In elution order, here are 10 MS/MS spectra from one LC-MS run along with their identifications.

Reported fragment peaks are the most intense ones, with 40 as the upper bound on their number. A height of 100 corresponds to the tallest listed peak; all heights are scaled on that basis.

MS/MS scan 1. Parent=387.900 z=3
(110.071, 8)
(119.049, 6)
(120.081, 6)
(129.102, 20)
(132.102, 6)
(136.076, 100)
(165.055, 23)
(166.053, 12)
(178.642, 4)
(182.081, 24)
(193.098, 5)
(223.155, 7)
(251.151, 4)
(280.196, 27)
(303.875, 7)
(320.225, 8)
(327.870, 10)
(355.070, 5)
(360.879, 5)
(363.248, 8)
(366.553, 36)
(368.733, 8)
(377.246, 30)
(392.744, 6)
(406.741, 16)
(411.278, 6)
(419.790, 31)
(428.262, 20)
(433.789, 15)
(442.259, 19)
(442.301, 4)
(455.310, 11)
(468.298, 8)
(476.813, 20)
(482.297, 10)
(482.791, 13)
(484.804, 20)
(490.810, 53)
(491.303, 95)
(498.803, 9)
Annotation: y(1) +Y (182.081), b(5)(2+) (320.225), b(6)(2+) +N (377.246), b(7)(2+) +L (433.789), b(8)(2+) +N (490.810), b(6)-17(2+) (368.733), b(8)-17(2+) (482.297), imm. Y (136.076)
Interpretation: RKVVRNLNY [99%]
Explained intensity: 34%
Backbone bonds with an ion: 4 of 8
Source protein: Methylcrotonoyl-CoA carboxylase beta chain, mitochondrial (MCCC2, Q9HCC0)

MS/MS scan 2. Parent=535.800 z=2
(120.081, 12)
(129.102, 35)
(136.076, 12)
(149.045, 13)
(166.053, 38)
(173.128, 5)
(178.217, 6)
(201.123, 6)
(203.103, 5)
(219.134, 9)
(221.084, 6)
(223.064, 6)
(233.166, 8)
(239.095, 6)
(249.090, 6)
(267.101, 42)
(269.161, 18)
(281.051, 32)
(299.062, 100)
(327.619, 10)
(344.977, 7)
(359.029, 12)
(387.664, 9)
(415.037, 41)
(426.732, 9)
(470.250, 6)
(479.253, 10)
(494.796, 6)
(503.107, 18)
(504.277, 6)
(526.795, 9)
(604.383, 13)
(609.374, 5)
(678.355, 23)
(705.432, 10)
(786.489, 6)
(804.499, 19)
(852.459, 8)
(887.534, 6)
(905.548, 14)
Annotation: y(1) +M(+15.99) (166.053), y(2) +T (267.101), b(5) (604.383), b(6) +T (705.432), b(7) +V (804.499), b(8) +T (905.548), y(2)-64 (203.103), y(2)-18 (249.090), b(7)-18 (786.489), b(8)-18 (887.534), prec-18(2+) (526.795), imm. F (120.081)
Interpretation: KKFTVTVTM(+15.99) [99%]
Explained intensity: 30%
Backbone bonds with an ion: 4 of 8
Source protein: Large ribosomal subunit protein bL28m (MRPL28, Q13084)

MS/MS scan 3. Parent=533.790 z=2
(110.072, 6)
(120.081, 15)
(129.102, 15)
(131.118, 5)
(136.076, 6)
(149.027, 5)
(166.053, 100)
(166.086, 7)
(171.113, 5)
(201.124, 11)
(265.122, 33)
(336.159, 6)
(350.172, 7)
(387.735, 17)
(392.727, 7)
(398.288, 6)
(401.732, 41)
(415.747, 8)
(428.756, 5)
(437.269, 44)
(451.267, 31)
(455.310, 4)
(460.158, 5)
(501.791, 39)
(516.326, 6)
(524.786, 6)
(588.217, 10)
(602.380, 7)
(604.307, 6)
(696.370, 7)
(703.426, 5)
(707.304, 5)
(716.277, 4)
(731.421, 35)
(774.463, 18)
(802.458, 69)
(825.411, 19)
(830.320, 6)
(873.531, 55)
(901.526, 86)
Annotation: y(1) +M(+15.99) (166.053), y(2) +V (265.122), y(3) +A (336.159), b(3) +RKI (398.288), b(4) +G (455.310), b(5) +F (602.380), b(6) +E (731.421), b(7) +A (802.458), b(7)(2+) (401.732), b(8) +V (901.526), b(8)(2+) (451.267), y(2)-64 (201.124), b(7)-18(2+) (392.727), a(6) (703.426), a(7) (774.463), a(8) (873.531), prec-64(2+) (501.791), prec-18(2+) (524.786), int(IG) (171.113), imm. F (120.081)
Interpretation: RKIGFEAVM(+15.99) [99%]
Explained intensity: 75%
Backbone bonds with an ion: 6 of 8

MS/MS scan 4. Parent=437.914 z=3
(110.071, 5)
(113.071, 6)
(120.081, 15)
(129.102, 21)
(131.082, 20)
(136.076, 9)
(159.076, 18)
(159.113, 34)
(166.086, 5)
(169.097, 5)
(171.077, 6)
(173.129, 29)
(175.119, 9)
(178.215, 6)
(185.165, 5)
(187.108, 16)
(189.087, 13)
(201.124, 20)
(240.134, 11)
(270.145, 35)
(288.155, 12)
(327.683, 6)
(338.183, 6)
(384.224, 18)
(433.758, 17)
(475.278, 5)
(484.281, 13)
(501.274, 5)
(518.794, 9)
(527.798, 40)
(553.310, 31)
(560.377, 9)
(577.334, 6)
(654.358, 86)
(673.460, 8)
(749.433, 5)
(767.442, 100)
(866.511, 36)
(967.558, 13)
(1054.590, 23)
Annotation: y(1) +R (175.119), y(2) +Y (338.183), y(4) +SK (553.310), y(5) +T (654.358), y(5)(2+) (327.683), y(6) +L (767.442), y(6)(2+) (384.224), y(7) +V (866.511), y(7)(2+) (433.758), y(8) +T (967.558), y(8)(2+) (484.281), y(9) +S (1054.590), y(9)(2+) (527.798), y(10)(2+) +V (577.334), b(2) +AS (159.076), y(6)-18 (749.433), y(8)-18(2+) (475.278), y(9)-18(2+) (518.794), b(3)-18 (240.134), a(2) (131.082), int(SV-28) (159.113), int(SV-18) (169.097), int(ST-18) (171.077), int(TV-28) (173.129), int(SV) (187.108), int(ST) (189.087), int(TV) (201.124), int(VST-18) (270.145), int(VST) (288.155), imm. Y (136.076)
Interpretation: ASVSTVLTSKYR [99%]
Explained intensity: 88%
Backbone bonds with an ion: 9 of 11
Source protein: Hemoglobin subunit alpha (HBA1, P69905)

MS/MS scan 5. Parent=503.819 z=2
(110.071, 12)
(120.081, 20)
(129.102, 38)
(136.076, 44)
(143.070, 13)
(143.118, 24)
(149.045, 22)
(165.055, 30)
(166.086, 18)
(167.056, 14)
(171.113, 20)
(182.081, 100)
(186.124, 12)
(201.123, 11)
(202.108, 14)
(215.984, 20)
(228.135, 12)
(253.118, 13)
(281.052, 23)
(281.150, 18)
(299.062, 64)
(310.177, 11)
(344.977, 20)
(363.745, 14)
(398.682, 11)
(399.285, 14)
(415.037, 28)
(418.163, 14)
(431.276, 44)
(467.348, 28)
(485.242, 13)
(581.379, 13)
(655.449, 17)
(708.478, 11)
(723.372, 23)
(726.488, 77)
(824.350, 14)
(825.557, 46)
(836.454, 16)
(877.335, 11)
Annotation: y(1) +Y (182.081), y(2) +V (281.150), b(6) (655.449), b(7) +A (726.488), b(7)(2+) (363.745), b(8) +V (825.557), b(7)-18 (708.478), imm. Y (136.076)
Interpretation: KKVLSVAVY [90%]
Explained intensity: 34%
Backbone bonds with an ion: 3 of 8
Source protein: ATP-dependent clpX-like chaperone, mitochondrial (CLPX, O76031)

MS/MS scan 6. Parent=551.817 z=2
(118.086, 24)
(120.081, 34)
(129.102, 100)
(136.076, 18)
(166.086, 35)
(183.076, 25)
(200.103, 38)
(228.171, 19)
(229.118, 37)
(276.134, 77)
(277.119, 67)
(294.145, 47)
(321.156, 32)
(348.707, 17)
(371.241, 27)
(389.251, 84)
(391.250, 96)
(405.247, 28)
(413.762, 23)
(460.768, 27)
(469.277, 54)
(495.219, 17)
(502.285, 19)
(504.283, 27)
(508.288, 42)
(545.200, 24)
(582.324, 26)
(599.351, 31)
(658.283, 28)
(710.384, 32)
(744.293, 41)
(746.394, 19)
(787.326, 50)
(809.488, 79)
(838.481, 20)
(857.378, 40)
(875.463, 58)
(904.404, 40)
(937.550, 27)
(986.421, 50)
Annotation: y(1) +F (166.086), y(2) +Q (294.145), y(4) +PL (504.283), y(7) +KEN (875.463), y(8)(2+) +K (502.285), b(2) +VK (228.171), b(5) +KEN (599.351), b(6)(2+) +P (348.707), b(7) +L (809.488), b(7)(2+) (405.247), b(8) +Q (937.550), b(8)(2+) (469.277), y(2)-18 (276.134), y(2)-17 (277.119), b(5)-17 (582.324), b(8)-17(2+) (460.768), imm. F (120.081)
Interpretation: VKKENPLQF [99%]
Explained intensity: 43%
Backbone bonds with an ion: 6 of 8
Source protein: Radixin (RDX, P35241)

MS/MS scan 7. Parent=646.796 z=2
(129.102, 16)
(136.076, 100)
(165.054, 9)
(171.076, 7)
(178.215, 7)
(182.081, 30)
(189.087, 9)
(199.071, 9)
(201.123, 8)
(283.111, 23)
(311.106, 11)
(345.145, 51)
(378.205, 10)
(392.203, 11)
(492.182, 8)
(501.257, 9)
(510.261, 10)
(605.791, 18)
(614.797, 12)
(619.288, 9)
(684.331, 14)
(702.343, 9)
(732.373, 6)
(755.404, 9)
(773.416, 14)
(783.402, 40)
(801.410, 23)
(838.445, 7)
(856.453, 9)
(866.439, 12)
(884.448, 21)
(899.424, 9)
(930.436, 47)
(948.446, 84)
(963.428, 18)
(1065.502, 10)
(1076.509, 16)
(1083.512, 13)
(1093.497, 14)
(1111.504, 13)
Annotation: y(1) +Y (182.081), y(2) +Y (345.145), y(3) +M(+15.99) (492.182), y(7) (963.428), y(8) +I (1076.509), b(6) (702.343), b(7) +V (801.410), b(8) +M(+15.99) (948.446), b(9) +Y (1111.504), y(7)-64 (899.424), b(2)-18 (199.071), b(6)-18 (684.331), b(7)-18 (783.402), b(7)-18(2+) (392.203), b(8)-64 (884.448), b(8)-18 (930.436), b(9)-18 (1093.497), a(2) (189.087), a(7) (773.416), a(9) (1083.512), prec-64(2+) (614.797), int(SI) (201.123), int(M(+15.99)Y-28) (283.111), int(M(+15.99)Y) (311.106), imm. Y (136.076)
Interpretation: ESIDRTVM(+15.99)YY [99%]
Explained intensity: 80%
Backbone bonds with an ion: 6 of 9
Source protein: Amino acid transporter heavy chain SLC3A1 (SLC3A1, Q07837)

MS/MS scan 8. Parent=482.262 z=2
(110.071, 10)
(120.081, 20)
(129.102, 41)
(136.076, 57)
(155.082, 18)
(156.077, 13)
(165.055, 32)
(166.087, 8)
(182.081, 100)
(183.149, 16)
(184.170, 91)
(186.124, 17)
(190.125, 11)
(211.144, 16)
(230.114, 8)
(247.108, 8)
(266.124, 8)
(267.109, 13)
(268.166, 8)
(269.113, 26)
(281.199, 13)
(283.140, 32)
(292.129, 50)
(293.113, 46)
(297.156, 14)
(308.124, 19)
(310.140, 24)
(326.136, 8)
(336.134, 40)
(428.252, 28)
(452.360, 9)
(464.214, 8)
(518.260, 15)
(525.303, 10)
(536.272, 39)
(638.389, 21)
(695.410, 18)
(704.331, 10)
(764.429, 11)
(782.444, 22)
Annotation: y(1) +Y (182.081), y(2) +S (269.113), y(3) +G (326.136), y(5) +PL (536.272), b(2) +GK (186.124), b(4) +LE (428.252), b(5) +P (525.303), b(6) +L (638.389), b(7) +G (695.410), b(8) +S (782.444), y(3)-18 (308.124), y(5)-18 (518.260), b(3)-18 (281.199), b(8)-18 (764.429), int(PL-28) (183.149), int(PL) (211.144), int(PLG) (268.166), imm. Y (136.076)
Interpretation: GKLEPLGSY [99%]
Explained intensity: 46%
Backbone bonds with an ion: 6 of 8
Source protein: Receptor-type tyrosine-protein phosphatase eta (PTPRJ, Q12913)

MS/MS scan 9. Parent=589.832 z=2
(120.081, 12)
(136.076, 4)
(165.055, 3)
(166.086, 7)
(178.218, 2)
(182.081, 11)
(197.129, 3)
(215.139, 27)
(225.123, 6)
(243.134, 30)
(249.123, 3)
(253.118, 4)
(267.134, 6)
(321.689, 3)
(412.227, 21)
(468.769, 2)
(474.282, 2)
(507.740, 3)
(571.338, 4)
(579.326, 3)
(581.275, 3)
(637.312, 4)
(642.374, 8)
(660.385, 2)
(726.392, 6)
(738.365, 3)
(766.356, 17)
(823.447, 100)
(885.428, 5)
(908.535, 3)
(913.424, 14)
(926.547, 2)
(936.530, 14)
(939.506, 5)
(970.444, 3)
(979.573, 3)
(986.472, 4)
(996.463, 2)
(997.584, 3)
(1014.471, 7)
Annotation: y(1) +Y (182.081), y(2) +A (253.118), y(5) +RVA (579.326), y(6) +F (726.392), y(7) +P (823.447), y(7)(2+) (412.227), y(8) +I (936.530), y(8)(2+) (468.769), b(2) +EI (243.134), b(8) (926.547), b(9) +A (997.584), b(2)-18 (225.123), b(8)-18 (908.535), b(9)-18 (979.573), a(2) (215.139), int(FRVA) (474.282), int(PFRVA) (571.338), int(PFRVAA) (642.374), imm. F (120.081), imm. Y (136.076)
Interpretation: EIIPFRVAAY [99%]
Explained intensity: 73%
Backbone bonds with an ion: 6 of 9
Source protein: Bifunctional 3'-phosphoadenosine 5'-phosphosulfate synthase 2 (PAPSS2, O95340)

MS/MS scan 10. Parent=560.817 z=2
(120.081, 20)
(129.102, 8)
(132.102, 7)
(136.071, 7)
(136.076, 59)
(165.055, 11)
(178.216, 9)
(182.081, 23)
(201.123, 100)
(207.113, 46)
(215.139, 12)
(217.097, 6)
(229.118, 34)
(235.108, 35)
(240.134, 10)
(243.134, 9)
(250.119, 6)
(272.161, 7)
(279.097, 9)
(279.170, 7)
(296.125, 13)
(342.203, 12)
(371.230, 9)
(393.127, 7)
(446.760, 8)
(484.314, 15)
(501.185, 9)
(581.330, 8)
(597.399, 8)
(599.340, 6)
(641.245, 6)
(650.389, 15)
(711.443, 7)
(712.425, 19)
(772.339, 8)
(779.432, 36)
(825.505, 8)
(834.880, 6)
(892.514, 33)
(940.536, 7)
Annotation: y(1) +Y (182.081), y(2) +N (296.125), y(5) +KLL (650.389), y(6) +E (779.432), y(7) +I (892.514), y(7)(2+) (446.760), b(2) +DL (229.118), b(3) +I (342.203), b(5) +EK (599.340), b(6) +L (712.425), b(7) +L (825.505), y(2)-17 (279.097), b(5)-18 (581.330), a(2) (201.123), int(IE-28) (215.139), int(IE) (243.134), int(IEK) (371.230), int(LIEK) (484.314), imm. Y (136.076)
Interpretation: DLIEKLLNY [99%]
Explained intensity: 64%
Backbone bonds with an ion: 7 of 8
Source protein: DNA-directed RNA polymerases I, II, and III subunit RPABC5 (POLR2L, P62875)

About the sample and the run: Sampled organism(s): Homo sapiens. Sample conditions: extract: HLA-I bound peptides (immunoprecipitation). Protease digestion: not performed. The instrument in this experiment was Orbitrap Fusion Lumos; ions were fragmented by HCD.